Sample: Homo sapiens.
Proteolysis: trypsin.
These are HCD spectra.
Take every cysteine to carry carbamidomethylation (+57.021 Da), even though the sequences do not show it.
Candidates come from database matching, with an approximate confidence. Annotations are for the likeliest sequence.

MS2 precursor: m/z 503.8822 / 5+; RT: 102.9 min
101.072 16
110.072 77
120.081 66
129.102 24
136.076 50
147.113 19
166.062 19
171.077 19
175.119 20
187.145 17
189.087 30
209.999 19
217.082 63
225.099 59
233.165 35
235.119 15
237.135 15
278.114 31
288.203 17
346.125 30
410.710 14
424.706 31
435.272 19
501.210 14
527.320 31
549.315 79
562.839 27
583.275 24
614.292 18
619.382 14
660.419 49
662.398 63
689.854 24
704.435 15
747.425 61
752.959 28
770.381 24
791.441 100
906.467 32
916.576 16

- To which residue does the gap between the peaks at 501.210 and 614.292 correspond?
  Peak-to-peak difference 113.082; matches leucine or isoleucine (L/I), residue mass 113.084.

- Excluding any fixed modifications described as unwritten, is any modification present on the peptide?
  No, there is none to report.

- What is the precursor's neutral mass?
  Applying (m/z − 1.00728) × 5 yields 2514.375 Da.

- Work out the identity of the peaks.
  y1 = 147.113 | y5 = 660.419 | y7 = 916.576 | y8²⁺ = 527.320 | y9²⁺ = 562.839 | y10²⁺ = 619.382 | y12²⁺ = 704.435 | y13²⁺ = 752.959 | b2 = 225.099 | b4 = 501.210 | b5 = 614.292 | b7²⁺ = 424.706 | b10²⁺ = 583.275 | y1-H2O = 129.102 | internal PH = 235.119 | internal LLAH = 435.272 | Imm-Q = 101.072 | Imm-H = 110.072 | Imm-F = 120.081 | Imm-Y = 136.076

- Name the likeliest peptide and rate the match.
  SHFELPHYPGLLAHQKPFIRK
Confidence: 0.99